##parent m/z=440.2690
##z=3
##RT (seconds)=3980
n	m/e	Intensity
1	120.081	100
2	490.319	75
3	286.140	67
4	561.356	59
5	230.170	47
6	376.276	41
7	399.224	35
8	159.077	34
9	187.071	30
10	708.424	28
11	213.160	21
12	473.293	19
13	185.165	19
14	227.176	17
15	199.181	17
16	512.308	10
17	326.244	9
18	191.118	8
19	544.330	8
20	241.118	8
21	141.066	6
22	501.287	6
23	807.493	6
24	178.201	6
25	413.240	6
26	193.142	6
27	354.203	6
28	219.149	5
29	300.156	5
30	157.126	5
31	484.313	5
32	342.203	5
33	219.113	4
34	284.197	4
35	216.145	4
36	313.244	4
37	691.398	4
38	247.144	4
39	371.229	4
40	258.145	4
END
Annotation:
* 120.081 = imm F
* 490.319 = y2
* 286.140 = b3
* 561.356 = y3
* 230.170 = whole tag
* 376.276 = y1
* 399.224 = b4
* 159.077 = a2
* 187.071 = b2
* 708.424 = y4
* 213.160 = VL internal
* 473.293 = y2-NH3
* 185.165 = VL-CO internal
* 227.176 = LL internal
* 199.181 = LL-CO internal
* 512.308 = b5
* 326.244 = VLL internal
* 191.118 = FA-CO internal
* 544.330 = y3-NH3
* 807.493 = y5
* 219.149 = VF-CO internal
* 484.313 = a5
* 219.113 = FA internal
* 284.197 = AVL internal
* 691.398 = y4-NH3
* 247.144 = VF internal
* 371.229 = a4
* 258.145 = a3
Peptide: DAVLLVFANK[TMT6plex], 99%
Formula: C59[13C]4H104N13[15N]O16
Theoretical neutral mass: 1317.7859 Da
Precursor error: -0.6 ppm
Explained intensity: 91%
Bond coverage: 8 of 9
Order not fixed by the main ion series: D1-A2

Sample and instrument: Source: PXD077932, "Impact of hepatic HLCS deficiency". The origin of the sample is Mus musculus. The sample: run type: fraction series; material: liver; genotype: Hlcs floxed; time: 24 h fasted; tmt mix: eGFP-injected control and iCre-injected Hlcs liver knockout; fraction: 7. Protease: trypsin. These are HCD spectra acquired on Orbitrap Fusion Lumos.